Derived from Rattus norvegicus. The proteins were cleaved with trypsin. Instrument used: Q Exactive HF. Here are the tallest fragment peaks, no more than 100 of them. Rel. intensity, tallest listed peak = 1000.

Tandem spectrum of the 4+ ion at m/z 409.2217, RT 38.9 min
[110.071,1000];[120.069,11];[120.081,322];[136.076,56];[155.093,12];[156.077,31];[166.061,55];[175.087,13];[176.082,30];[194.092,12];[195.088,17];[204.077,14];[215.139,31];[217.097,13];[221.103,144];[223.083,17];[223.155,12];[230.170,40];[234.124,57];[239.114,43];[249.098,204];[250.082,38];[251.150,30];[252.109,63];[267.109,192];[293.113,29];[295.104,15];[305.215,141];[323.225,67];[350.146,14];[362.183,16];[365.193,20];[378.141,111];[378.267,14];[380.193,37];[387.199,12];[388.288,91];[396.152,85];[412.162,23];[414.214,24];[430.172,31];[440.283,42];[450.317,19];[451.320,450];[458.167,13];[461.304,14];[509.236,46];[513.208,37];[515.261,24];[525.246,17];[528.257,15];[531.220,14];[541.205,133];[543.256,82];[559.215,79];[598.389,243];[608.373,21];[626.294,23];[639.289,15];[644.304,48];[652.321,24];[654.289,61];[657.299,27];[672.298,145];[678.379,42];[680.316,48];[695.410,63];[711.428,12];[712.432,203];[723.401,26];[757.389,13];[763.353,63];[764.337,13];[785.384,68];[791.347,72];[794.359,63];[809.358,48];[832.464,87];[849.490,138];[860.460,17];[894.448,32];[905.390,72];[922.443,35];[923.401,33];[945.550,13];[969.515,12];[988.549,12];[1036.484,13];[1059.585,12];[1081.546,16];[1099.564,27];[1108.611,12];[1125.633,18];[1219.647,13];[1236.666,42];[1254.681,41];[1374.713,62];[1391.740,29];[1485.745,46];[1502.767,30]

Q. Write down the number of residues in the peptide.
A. The peptide is 10 residues long.

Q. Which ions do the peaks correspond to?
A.
  451.320 y(1) +K[+304.2071]
  598.389 y(2) +F
  712.432 y(3) +N
  849.490 y(4) +H
  1125.633 y(6) +YI
  1254.681 y(7) +E
  1391.740 y(8) +H
  380.193 b(3) +LEH
  509.236 b(4) +E
  672.298 b(5) +Y
  785.384 b(6) +I
  922.443 b(7) +H
  1036.484 b(8) +N
  695.410 y(3)-NH3
  832.464 y(4)-NH3
  945.550 y(5)-NH3
  1108.611 y(6)-NH3
  1236.666 y(7)-H2O
  1374.713 y(8)-NH3
  1502.767 y(9)-H2O
  362.183 b(3)-H2O
  654.289 b(5)-H2O
  215.139 a(2)
  644.304 a(5)
  757.389 a(6)
  894.448 a(7)
  223.155 IH-CO internal
  239.114 EH-CO internal
  249.098 EH-H2O internal
  251.150 IH internal
  252.109 HN internal
  267.109 EH internal
  293.113 EY internal
  365.193 IHN internal
  378.141 EHE-H2O internal
  396.152 EHE internal
  412.162 HEY-H2O internal
  414.214 YIH internal
  430.172 HEY internal
  528.257 YIHN internal
  543.256 HEYI internal
  559.215 EHEY internal
  110.071 imm. H
  120.081 imm. F
  136.076 imm. Y
  305.215 intact tag

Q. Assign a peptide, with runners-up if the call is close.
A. LEHEYIHNFK[+304.2071] 99%

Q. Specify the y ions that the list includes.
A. y1, y2, y3, y4, y6, y7 and y8.